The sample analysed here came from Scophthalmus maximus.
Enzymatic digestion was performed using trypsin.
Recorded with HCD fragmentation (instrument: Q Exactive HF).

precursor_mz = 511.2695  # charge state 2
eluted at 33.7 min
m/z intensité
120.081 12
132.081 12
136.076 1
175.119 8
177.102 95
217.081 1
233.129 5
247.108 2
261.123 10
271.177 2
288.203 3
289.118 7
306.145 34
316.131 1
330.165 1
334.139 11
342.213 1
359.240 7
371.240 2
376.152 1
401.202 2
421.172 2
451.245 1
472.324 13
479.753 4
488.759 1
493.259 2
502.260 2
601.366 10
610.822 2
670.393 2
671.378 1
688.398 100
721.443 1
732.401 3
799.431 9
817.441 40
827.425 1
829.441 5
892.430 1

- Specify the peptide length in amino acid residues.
  The peptide has 8 residues.

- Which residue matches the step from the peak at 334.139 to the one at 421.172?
  With a residue mass of 87.032, serine (S) matches the gap of 87.033.

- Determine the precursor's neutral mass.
  A neutral mass of 1020.524 Da follows from (m/z − 1.00728) × 2.

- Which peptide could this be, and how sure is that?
  1. [Carbamidomethyl]-FESELAIR 85%

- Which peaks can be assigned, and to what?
  120.081	immonium F
175.119	y1
177.102	a1
217.081	ES internal
271.177	y2-NH3
288.203	y2
306.145	a2
316.131	b2-H2O
330.165	SEL internal
334.139	b2
342.213	y3-NH3
359.240	y3
401.202	SELA internal
421.172	b3
472.324	y4
502.260	p-H2O 2+
601.366	y5
670.393	y6-H2O
671.378	y6-NH3
688.398	y6
799.431	y7-H2O
817.441	y7

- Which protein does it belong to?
  IF rod domain-containing protein (F2P81_011969, A0A6A4ST99), residues 266 to 273 (shared; other genes: 2).

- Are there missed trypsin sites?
  It has none.

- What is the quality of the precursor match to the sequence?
  Calculated m/z 511.2693 implies an error of +0.4 ppm.